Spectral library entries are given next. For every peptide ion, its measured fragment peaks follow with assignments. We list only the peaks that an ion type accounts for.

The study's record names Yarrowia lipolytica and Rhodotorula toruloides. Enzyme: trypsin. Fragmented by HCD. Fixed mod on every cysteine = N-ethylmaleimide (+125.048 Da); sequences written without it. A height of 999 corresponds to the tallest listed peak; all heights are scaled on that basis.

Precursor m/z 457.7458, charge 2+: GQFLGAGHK
110.07|171 imm(H); 120.08|145 imm(F); 129.07|154 internal GA
129.10|111 y1-H2O; 130.09|55 y1-NH3; 147.11|137 y1
169.06|413 b2-NH3; 186.09|718 b2; 195.09|66 internal GH
284.17|129 y2; 323.15|88 internal GAGH; 333.16|225 b3
341.19|132 y3; 365.20|177 y7^2+; 448.74|115 precursor-H2O^2+
449.23|105 precursor-NH3^2+; 469.25|804 y5; 582.34|435 y6
729.40|999 y7
Certainty: 0.99

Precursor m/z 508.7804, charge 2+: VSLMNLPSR
159.11|180 a2; 169.10|39 b2-H2O; 173.13|105 internal SL-CO
175.12|52 y1; 187.11|229 b2; 201.12|68 internal SL
217.14|120 internal LM-CO; 245.13|61 internal LM; 246.09|36 internal MN
262.15|31 y2; 282.18|396 b3-H2O; 300.19|92 b3
332.16|18 internal SLM; 341.19|16 y3-H2O; 342.18|55 y3-NH3
359.20|559 y3; 403.24|16 a4; 415.73|73 y7^2+
431.23|19 b4; 446.20|18 internal SLMN; 459.25|32 y8^2+
472.29|231 y4; 499.78|36 precursor-H2O^2+; 528.25|48 b5-NH3
545.27|16 b5; 569.30|44 y5-NH3; 586.33|985 y5
641.33|20 b6-NH3; 658.36|32 b6; 700.34|35 y6-NH3
717.37|999 y6; 830.45|646 y7; 899.47|56 y8-H2O
900.46|15 y8-NH3; 917.48|647 y8
Certainty: 0.99

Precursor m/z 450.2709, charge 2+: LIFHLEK
110.07|61 imm(H); 120.08|65 imm(F); 129.10|60 y1-H2O
130.09|58 y1-NH3; 147.11|97 y1; 199.18|759 a2
227.17|145 b2; 251.15|53 internal HL; 258.14|24 y2-H2O
263.65|20 y4^2+; 276.15|38 y2; 285.13|161 internal FH
337.19|131 y5^2+; 389.24|131 y3; 393.73|135 y6^2+
398.22|218 internal IFH; 511.30|51 b4; 526.29|151 y4
527.26|110 internal FHLE; 673.37|999 y5; 753.42|54 b6
786.45|279 y6
Certainty: 0.99